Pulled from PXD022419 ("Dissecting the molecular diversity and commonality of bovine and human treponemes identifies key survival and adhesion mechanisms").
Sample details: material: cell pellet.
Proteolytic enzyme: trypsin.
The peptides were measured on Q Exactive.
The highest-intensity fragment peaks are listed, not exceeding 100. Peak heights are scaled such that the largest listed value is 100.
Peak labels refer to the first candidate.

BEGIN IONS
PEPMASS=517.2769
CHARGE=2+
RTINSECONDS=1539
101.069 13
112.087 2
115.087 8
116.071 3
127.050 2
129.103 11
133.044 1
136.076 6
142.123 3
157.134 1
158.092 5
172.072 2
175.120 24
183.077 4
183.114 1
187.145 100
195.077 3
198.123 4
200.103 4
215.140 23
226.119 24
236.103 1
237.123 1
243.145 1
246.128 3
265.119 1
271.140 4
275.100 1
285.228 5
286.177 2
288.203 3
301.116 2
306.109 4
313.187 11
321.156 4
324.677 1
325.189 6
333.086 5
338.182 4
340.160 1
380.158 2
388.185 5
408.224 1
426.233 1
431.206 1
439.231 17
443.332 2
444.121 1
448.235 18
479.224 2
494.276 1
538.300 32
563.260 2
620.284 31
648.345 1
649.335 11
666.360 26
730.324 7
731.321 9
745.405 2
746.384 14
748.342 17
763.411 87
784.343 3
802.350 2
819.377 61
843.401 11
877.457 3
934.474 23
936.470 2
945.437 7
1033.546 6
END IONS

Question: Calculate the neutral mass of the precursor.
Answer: The neutral mass is 1032.539 Da, from (m/z − 1.00728) × 2.

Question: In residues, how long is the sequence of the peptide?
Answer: Its length is 9 residues.

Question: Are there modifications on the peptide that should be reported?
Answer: The answer is no.

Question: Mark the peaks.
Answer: 175.120: y1, 338.182: y2, 439.231: y3, 538.300: y4, 666.360: y5, 763.411: y6, 877.457: y7, 934.474: y8, 271.140: b3, 158.092: y1-NH3, 321.156: y2-NH3, 648.345: y5-H2O, 649.335: y5-NH3, 324.677: y5-H2O++, 745.405: y6-H2O, 746.384: y6-NH3, 479.224: b5-NH3, 129.103: a2, 243.145: a3, 1033.546: precursor, 325.189: internal PQV, 340.160: internal NPQ, 426.233: internal PQVT, 112.087: imm R-NH3, 136.076: imm Y

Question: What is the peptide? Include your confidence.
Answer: VGNPQVTYR (0.99)
Likely also present: TLAQGDC[Carbamidomethyl]IR (2+, m/z 517.26): 215.140: b2, 286.177: b3, 288.203: y2, 448.235: y3, 563.260: y4, 620.284: y5, 748.342: y6, 819.377: y7